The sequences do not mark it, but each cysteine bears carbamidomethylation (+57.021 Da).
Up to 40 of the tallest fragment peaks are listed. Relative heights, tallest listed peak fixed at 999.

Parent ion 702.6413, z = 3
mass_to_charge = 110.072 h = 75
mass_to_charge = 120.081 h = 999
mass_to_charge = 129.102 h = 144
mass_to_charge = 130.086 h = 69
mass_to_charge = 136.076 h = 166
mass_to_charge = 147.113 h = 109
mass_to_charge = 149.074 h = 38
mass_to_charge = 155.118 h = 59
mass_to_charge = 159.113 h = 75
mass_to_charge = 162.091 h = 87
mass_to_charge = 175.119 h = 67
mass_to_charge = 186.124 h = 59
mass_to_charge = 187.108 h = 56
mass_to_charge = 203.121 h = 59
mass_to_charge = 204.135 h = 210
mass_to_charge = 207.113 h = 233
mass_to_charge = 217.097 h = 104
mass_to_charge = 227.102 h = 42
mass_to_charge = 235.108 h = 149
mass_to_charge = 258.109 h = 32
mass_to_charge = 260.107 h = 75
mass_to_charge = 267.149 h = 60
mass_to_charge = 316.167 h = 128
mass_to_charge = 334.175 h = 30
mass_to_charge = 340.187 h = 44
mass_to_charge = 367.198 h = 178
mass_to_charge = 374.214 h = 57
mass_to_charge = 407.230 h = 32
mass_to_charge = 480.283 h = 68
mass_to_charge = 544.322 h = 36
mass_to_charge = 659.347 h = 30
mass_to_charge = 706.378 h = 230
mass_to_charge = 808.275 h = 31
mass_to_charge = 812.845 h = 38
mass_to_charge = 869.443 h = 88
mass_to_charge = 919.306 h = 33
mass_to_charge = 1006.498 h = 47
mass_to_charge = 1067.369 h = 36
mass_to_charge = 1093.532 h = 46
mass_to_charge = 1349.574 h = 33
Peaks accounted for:
110.072  imm. H
120.081  imm. F
129.102  y1-H2O
130.086  y1-NH3
136.076  imm. Y
147.113  y1
186.124  y2-H2O
187.108  y2-NH3
204.135  y2
207.113  a2
217.097  b2-H2O
227.102  internal PE
235.108  b2
258.109  internal QE
260.107  internal MQ
316.167  b3-H2O
334.175  b3
340.187  internal PEL
367.198  y3
480.283  y4
706.378  y6
812.845  y13-NH3 2+
869.443  y7
1006.498  y8
1093.532  y9
Ranking:
* FSVMQECMSHYPELYGK (prob. 0.99)
Precursor error: -1.7 ppm | Explained intensity: 82% | Bond coverage: 10 of 16 | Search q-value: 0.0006

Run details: The study covers Spodoptera frugiperda and Trichoplusia ni. Conditions of this sample: strain: Sf21; material: cells; extract: tryptic peptides, high pH reversed-phase prefractionated; method: MaxQuant Andromeda peak list, HCD FTMS. Protease used: trypsin. Peaks come from MaxQuant's processed lists, in which most multiply charged fragments are given as 1+.